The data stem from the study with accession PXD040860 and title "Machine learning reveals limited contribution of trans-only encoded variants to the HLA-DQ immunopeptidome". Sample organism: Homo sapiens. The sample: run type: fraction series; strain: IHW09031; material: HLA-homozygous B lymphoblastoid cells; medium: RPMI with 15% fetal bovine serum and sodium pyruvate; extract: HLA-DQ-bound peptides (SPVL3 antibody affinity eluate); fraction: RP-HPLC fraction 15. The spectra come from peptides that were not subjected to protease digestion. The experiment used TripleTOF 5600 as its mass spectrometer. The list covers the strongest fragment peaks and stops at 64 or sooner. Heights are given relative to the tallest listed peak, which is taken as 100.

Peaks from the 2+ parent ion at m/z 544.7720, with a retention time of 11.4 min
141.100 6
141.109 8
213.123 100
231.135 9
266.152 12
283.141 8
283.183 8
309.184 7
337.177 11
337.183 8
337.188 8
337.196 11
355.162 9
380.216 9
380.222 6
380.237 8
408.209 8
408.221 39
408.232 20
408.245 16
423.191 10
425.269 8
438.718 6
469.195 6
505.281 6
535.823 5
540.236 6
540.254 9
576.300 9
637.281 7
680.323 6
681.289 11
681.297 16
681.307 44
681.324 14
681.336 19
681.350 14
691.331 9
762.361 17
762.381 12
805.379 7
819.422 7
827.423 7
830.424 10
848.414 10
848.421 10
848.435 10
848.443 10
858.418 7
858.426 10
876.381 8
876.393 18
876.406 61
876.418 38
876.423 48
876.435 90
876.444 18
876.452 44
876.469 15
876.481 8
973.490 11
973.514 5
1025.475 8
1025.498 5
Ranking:
- APPAAPAGEGGPP (confident, 99%)
PTMs: none
Precursor mass error: -0.3 ppm
Organism: Homo sapiens
Measured neutral mass: 1087.529 Da
Residues the ladder does not order: A1-P3, G8-E9
Identified fragments:
- a2+, 141.10
- y2+, 213.12
- b3+, 266.15
- b4+, 337.19
- int PAGE, 355.16
- a5+, 380.24
- b5+, 408.22
- b6+, 505.28
- b7+, 576.30
- y8+, 681.32
- b9+, 762.38
- y10-H2O+, 805.38
- b10+, 819.42
- a11+, 848.44
- b11-H2O+, 858.42
- b11+, 876.42
- b12+, 973.49